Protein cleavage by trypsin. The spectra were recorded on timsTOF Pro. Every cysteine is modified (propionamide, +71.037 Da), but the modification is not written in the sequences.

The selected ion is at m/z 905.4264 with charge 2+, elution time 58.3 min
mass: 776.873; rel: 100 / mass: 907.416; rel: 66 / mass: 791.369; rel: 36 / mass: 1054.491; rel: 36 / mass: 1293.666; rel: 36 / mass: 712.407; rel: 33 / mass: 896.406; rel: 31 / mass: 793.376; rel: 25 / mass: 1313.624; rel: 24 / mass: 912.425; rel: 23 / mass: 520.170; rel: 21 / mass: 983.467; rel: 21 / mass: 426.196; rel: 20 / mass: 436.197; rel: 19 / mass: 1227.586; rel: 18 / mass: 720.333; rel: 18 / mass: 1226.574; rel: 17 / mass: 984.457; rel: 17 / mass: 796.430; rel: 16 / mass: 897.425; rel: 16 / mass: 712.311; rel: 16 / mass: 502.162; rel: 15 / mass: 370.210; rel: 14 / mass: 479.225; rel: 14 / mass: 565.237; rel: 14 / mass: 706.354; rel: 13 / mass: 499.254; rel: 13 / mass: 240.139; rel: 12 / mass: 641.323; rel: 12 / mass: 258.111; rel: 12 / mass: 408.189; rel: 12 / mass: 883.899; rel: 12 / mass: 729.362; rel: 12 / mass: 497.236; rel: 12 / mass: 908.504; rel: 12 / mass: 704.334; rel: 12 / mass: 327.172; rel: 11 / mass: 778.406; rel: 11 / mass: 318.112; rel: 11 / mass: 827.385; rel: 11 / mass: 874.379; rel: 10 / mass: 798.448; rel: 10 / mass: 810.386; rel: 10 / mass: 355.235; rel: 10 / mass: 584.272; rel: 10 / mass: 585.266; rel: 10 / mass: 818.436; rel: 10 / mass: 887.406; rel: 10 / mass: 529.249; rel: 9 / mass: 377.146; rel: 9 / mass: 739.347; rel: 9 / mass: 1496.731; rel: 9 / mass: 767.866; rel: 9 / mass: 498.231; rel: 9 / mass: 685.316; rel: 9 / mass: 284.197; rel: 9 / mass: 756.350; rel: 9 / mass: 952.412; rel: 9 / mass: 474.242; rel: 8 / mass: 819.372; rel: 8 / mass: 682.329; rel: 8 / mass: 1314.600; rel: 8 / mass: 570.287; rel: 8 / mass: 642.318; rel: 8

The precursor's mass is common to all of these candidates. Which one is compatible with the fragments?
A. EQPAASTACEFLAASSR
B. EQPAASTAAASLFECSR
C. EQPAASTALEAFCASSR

Choice B, EQPAASTAAASLFECSR.

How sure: high
Peak annotations: 776.873: y(15)(2+), 1054.491: y(9), 896.406: parent-18(2+), 1313.624: y(12), 912.425: y(7), 983.467: y(8), 426.196: b(4), 436.197: y(3), 1227.586: b(13)-18, 1226.574: y(11), 712.311: y(5), 479.225: b(5)-18, 565.237: y(4), 499.254: int PAASTA, 258.111: b(2), 408.189: b(4)-18, 497.236: b(5), 327.172: a(3), 827.385: b(9), 584.272: b(6), 767.866: y(15)-18(2+), 685.316: b(7), 756.350: b(8)